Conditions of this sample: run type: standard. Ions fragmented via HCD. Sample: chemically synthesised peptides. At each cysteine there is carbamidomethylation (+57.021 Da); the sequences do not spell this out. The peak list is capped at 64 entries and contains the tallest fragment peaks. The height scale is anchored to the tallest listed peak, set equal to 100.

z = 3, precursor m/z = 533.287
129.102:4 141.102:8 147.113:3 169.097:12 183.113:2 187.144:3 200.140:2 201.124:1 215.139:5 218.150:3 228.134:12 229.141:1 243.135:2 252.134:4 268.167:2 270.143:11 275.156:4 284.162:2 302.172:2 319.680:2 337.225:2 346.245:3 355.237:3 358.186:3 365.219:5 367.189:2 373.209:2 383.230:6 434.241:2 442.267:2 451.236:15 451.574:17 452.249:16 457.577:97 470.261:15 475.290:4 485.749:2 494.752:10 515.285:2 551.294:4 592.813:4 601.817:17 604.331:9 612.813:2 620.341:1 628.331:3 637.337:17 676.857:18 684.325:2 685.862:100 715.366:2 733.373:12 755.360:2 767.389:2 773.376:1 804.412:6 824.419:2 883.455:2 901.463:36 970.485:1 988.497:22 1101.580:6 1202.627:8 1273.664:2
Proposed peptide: GGLPATLSPAEEEKAK
Probability correct: 0.99
Next best: none
Modified residues: none
Intensity explained: 88%
Bond coverage: 13 of 15
Residues the ladder does not order: G1-L3
Fragment matches: 685.862 -> y13^2+, 457.577 -> y13^3+, 901.463 -> y8, 988.497 -> y9, 676.857 -> y13-H2O^2+, 637.337 -> y12^2+, 601.817 -> y11^2+, 451.236 -> y8^2+, 470.261 -> int(PATLS), 169.097 -> int(PA), 228.134 -> b3, 733.373 -> y6, 270.143 -> int(PAT), 494.752 -> y9^2+, 604.331 -> y5, 1202.627 -> y11, 141.102 -> int(PA-CO), 1101.580 -> y10, 383.230 -> int(LPAT), 804.412 -> y7, 215.139 -> int(TL), 551.294 -> y10^2+, 252.134 -> int(PAT-H2O), 129.102 -> y1-H2O, 475.290 -> y4, 592.813 -> y11-H2O^2+, 628.331 -> y12-H2O^2+, 218.150 -> y2, 346.245 -> y3, 187.144 -> int(TL-CO), 358.186 -> y6-H2O^2+, 147.113 -> y1, 367.189 -> y6^2+, 284.162 -> int(TLS-H2O), 684.325 -> int(PAEEEK), 1273.664 -> y12, 373.209 -> int(ATLS), 883.455 -> y8-H2O, 715.366 -> y6-H2O, 268.167 -> int(GLP), 200.140 -> a3, 302.172 -> int(TLS), 485.749 -> y9-H2O^2+, 229.141 -> y4-H2O^2+, 201.124 -> y2-NH3, 970.485 -> y9-H2O